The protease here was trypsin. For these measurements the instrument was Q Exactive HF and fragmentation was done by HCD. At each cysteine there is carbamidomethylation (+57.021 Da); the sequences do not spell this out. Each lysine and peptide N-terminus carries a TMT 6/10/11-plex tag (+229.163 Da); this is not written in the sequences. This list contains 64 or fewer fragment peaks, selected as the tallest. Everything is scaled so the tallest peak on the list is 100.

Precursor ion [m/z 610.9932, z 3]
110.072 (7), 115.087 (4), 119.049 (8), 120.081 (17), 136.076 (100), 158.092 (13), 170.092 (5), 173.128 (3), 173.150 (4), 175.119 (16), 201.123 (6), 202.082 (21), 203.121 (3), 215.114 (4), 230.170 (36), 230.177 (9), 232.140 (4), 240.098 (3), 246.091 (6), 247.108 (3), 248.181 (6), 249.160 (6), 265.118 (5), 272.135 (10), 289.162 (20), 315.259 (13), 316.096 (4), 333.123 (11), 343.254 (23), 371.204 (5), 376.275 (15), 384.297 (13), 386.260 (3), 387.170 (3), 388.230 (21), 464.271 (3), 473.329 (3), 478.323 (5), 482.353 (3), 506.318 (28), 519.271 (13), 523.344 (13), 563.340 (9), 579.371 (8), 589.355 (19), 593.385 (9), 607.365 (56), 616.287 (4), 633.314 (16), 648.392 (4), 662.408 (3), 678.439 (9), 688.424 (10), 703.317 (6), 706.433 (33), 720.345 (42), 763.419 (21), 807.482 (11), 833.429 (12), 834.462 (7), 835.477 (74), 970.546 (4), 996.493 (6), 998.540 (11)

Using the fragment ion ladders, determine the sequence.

The precursor ion at m/z 610.9932 carries charge 3+, so its neutral mass is 1829.958 Da.

y ions in order from the C-terminus, measured from water plus a proton (19.018):
y1 175.119: +156.101 = R
y2 232.140: +57.021 = G
y3 289.162: +57.022 = G
y4 388.230: +99.068 = V
y5 519.271: +131.041 = M
y6 633.314: +114.043 = N
y7 720.345: +87.031 = S
y8 833.429: +113.084 = L/I
y9 996.493: +163.064 = Y
From the last y ion to the whole peptide (MH+): 834.47 = a gap, left open

b-ion series, N-terminus onward, starting at 1.007 (a proton):
b1 343.254: +342.247 = L/I with the terminal +229.16
b2 506.318: +163.064 = Y
b3 607.365: +101.047 = T
b4 706.433: +99.068 = V
b5 835.477: +129.044 = E
b6 998.540: +163.063 = Y

Matched to LYTVEYLSNMVGGR, 1829.955 Da calc. The ladders do not distinguish L from I.

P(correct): 0.99
Fragment ions:
immonium Y 136.076
y(1)-NH3+ 158.092
TV-CO internal 173.128
y(1)+ 175.119
TV internal 201.123
SN internal 202.082
y(2)-NH3+ 215.114
tag ion 230.170
y(2)+ 232.140
NM internal 246.091
YT-H2O internal 247.108
YT internal 265.118
y(3)-NH3+ 272.135
y(3)+ 289.162
a(1)+ 315.259
SNM internal 333.123
b(1)+ 343.254
y(4)-NH3+ 371.204
y(4)+ 388.230
a(2)+ 478.323
b(2)+ 506.318
y(5)+ 519.271
a(3)+ 579.371
b(3)-H2O+ 589.355
b(3)+ 607.365
y(6)-NH3+ 616.287
y(6)+ 633.314
a(4)+ 678.439
b(4)-H2O+ 688.424
y(7)-NH3+ 703.317
b(4)+ 706.433
y(7)+ 720.345
a(5)+ 807.482
y(8)+ 833.429
b(5)+ 835.477
a(6)+ 970.546
y(9)+ 996.493
b(6)+ 998.540